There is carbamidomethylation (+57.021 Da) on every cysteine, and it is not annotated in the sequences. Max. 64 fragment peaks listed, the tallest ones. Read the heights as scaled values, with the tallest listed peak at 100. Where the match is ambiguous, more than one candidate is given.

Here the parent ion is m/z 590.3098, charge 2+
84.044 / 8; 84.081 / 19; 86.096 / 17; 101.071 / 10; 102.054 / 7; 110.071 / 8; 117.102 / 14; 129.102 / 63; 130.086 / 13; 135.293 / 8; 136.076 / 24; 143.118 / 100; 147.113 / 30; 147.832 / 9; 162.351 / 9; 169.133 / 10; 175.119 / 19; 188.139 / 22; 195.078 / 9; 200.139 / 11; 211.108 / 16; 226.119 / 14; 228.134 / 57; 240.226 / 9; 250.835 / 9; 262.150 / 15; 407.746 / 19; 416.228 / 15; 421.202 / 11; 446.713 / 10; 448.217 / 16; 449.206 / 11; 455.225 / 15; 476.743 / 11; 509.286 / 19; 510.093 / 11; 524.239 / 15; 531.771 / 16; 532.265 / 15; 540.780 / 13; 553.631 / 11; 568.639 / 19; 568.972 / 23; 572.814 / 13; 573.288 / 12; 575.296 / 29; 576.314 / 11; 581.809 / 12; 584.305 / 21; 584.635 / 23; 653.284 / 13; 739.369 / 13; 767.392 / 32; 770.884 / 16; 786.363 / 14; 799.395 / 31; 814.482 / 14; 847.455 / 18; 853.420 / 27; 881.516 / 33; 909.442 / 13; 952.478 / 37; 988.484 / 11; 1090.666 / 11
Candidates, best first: {"VQVNYKGESR": "very strong, 99%"}
Modified residues: none
Molecular formula: C50H82N16O17
Precursor mass error: +0.6 ppm
Share of listed intensity explained: 30%
Bond coverage: 8 of 9
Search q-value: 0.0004
Observed mass: 1178.605 Da
Residues the ladder does not order: G7-E8
Annotated peaks: {"175.119": "y1", "262.150": "y2", "448.217": "y4", "576.314": "y5", "739.369": "y6", "853.420": "y7", "952.478": "y8", "476.743": "y8++", "540.780": "y9++", "228.134": "b2", "531.771": "y9-H2O++", "532.265": "y9-NH3++", "211.108": "b2-NH3", "988.484": "b9-NH3", "200.139": "a2", "84.044": "imm(E-H2O)", "84.081": "imm(K-NH3)", "101.071": "imm(Q)", "102.054": "imm(E)", "136.076": "imm(Y)"}

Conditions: The sample was sourced from Mus musculus. Conditions of this sample: material: keratinocytes; genotype: Cre-inducible TurboID-MAP3K1 transgenic. The proteins had been digested by trypsin. Instrument and fragmentation method: Orbitrap Eclipse, HCD.